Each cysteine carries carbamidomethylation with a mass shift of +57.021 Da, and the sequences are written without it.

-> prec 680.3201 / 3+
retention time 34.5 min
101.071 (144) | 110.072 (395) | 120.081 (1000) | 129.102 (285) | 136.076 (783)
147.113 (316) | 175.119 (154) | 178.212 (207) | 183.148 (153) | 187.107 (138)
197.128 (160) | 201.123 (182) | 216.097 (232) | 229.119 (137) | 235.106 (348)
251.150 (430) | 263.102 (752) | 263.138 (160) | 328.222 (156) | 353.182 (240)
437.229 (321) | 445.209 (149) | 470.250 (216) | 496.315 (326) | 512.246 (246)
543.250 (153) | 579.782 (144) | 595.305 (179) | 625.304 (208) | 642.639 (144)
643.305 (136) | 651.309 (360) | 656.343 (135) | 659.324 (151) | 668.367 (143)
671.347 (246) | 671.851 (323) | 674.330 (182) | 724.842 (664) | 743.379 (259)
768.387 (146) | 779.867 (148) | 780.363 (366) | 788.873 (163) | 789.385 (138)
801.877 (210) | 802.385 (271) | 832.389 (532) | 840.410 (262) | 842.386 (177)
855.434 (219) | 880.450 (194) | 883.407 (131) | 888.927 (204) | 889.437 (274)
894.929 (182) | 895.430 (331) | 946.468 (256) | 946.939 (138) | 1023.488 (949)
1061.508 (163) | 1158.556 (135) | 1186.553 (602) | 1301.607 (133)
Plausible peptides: {"FDLSQFGSSNTSHENLQK": "high"}
PTMs: none | Molecular formula: C87H131N25O32 | Mass error: -0.4 ppm | Explained intensity: 38% | Measured neutral mass: 2037.938 Da | Termini: one end was not made by the enzyme
Matched peaks:
147.113  y1
855.434  y7
1301.607  y12
651.309  y12++
724.842  y13++
788.873  y14++
832.389  y15++
888.927  y16++
263.102  b2
129.102  y1-H2O
779.867  y14-H2O++
780.363  y14-NH3++
445.209  b4-H2O
235.106  a2
101.071  immonium Q
110.072  immonium H
120.081  immonium F
789.385  y14++ 13C
889.437  y16++ 13C

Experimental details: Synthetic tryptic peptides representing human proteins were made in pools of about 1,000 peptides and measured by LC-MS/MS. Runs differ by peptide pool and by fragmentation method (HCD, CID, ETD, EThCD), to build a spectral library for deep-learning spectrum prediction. Recorded for this sample: run type: standard; material: synthetic tryptic peptide pool. These are HCD spectra acquired on Orbitrap Fusion ETD. The sample consists of synthetic peptides.